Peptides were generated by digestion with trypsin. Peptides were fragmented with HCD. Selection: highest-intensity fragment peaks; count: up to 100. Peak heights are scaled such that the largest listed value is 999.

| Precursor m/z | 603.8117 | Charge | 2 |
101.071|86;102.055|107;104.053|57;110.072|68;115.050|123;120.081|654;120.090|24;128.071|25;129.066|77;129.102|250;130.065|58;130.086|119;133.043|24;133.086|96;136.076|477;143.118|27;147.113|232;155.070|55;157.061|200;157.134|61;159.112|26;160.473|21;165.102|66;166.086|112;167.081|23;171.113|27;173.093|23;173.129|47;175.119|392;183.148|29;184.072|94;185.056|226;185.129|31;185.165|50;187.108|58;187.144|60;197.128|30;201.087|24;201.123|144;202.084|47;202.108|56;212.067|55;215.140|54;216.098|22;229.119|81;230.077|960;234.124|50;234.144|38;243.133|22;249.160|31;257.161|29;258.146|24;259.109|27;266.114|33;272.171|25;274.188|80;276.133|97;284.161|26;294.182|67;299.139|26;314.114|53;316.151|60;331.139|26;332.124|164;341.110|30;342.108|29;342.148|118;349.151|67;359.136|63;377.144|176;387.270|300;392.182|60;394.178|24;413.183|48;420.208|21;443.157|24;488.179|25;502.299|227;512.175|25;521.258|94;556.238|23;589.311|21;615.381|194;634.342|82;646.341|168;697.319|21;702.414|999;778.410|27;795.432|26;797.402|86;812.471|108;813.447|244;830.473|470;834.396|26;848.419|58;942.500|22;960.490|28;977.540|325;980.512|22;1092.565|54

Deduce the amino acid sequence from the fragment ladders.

The neutral mass is 1205.609 Da for the 2+ precursor at m/z 603.8117.

y ladder, starting at 19.018 for water plus a proton, read from the C-terminus:
y1 175.119: +156.101 = R
y2 274.188: +99.069 = V
y3 387.270: +113.082 = L/I
y4 502.299: +115.029 = D
y5 615.381: +113.082 = L/I
y6 702.414: +87.033 = S
y7 830.473: +128.059 = Q
y8 977.540: +147.067 = F
y9 1092.565: +115.025 = tentatively D
The gap from the last y ion to the whole peptide (MH+) is 114.05, which corresponds to N

b series, read from the N-terminus, starting from a proton (1.007):
b2 230.077: +229.070 = perhaps D + N (order unknown)
b3 377.144: +147.067 = F

These steps get as far as N<gap 115.025>FQSLDLVR, leaving the gaps open. I and L are not distinguished.

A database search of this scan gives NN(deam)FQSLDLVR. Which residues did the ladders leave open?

115.025 Da is N(deam), whose residues add up to 115.027.
Its calculated mass is 1205.604 Da, and the precursor gives 1205.609.

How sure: 95%
Ions assigned: 101.07 -> immonium Q, 120.08 -> immonium F, 173.13 -> SL-CO internal, 175.12 -> y1, 201.12 -> SL internal, 202.08 -> a2, 212.07 -> b2-H2O, 216.10 -> QS internal, 229.12 -> LD internal, 230.08 -> b2, 257.16 -> y2-NH3, 274.19 -> y2, 276.13 -> FQ internal, 316.15 -> SLD internal, 349.15 -> a3, 359.14 -> b3-H2O, 377.14 -> b3, 387.27 -> y3, 488.18 -> b4-NH3, 502.30 -> y4, 615.38 -> y5, 702.41 -> y6, 813.45 -> y7-NH3, 830.47 -> y7, 977.54 -> y8, 1092.57 -> y9